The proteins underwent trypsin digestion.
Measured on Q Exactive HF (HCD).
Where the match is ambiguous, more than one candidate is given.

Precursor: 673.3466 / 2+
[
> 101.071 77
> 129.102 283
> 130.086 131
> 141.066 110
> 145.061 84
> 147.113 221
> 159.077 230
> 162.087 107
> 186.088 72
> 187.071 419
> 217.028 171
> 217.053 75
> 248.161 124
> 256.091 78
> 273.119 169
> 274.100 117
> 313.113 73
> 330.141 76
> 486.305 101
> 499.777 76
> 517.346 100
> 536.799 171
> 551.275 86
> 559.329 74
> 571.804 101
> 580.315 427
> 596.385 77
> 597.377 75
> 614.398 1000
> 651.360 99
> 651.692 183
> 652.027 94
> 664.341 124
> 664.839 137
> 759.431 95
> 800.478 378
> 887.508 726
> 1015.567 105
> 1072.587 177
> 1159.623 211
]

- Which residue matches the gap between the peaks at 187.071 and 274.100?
  Observed 87.029, residue mass 87.032, matched to serine (S).

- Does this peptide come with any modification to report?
  Negative.

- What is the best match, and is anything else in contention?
  GESGQSWPRLTK, 0.99

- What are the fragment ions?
  101.071 imm(Q)
129.102 y1-H2O+
130.086 y1-NH3+
145.061 int. SG
147.113 y1+
159.077 a2+
186.088 int. GQ
187.071 b2+
248.161 y2+
256.091 b3-H2O+
273.119 int. SGQ
274.100 b3+
313.113 b4-H2O+
499.777 y8-NH3++
517.346 y4+
536.799 y9++
571.804 y10-NH3++
580.315 y10++
596.385 y5-H2O+
597.377 y5-NH3+
614.398 y5+
664.341 prec-H2O++
664.839 prec-NH3++
800.478 y6+
887.508 y7+
1015.567 y8+
1072.587 y9+
1159.623 y10+

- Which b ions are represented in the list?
  b2 and b3.

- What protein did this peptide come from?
  Prostaglandin E synthase 3 (Ptges3, Q9R0Q7), residues 80 to 91.